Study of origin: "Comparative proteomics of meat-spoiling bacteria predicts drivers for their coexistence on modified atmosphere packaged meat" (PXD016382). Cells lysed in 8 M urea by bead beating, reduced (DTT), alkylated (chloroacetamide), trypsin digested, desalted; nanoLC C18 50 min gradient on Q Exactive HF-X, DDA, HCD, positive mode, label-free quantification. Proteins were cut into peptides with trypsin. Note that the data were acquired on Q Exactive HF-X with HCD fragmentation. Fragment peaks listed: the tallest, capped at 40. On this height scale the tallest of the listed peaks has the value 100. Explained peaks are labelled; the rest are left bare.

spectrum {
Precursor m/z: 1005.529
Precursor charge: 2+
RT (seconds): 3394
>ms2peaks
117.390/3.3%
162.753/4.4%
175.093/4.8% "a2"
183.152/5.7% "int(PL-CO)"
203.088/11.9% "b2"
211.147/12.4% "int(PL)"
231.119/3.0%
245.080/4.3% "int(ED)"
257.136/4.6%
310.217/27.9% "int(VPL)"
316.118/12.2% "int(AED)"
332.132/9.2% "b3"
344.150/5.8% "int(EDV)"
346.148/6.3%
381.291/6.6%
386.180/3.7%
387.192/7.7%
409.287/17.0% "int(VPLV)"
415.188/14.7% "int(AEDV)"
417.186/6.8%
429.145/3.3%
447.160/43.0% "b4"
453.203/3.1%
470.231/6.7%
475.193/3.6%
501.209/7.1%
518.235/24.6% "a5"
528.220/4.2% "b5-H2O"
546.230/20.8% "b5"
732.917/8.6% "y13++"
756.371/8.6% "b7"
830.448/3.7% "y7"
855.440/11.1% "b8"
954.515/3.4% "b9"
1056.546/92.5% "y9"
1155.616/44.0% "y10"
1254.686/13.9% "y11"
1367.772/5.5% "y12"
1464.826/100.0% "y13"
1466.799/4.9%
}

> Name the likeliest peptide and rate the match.
MAEDVPLVVPEVNEEALR - confident, 99%

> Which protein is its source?
Aspartate-semialdehyde dehydrogenase (asd, A0A1D2LWF2, Brochothrix thermosphacta), residues 102 to 119.

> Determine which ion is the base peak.
The m/z 1464.826 peak is y13, meaning the last 13 residues (PLVVPEVNEEALR), charge 1+.

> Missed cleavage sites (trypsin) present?
No site was missed.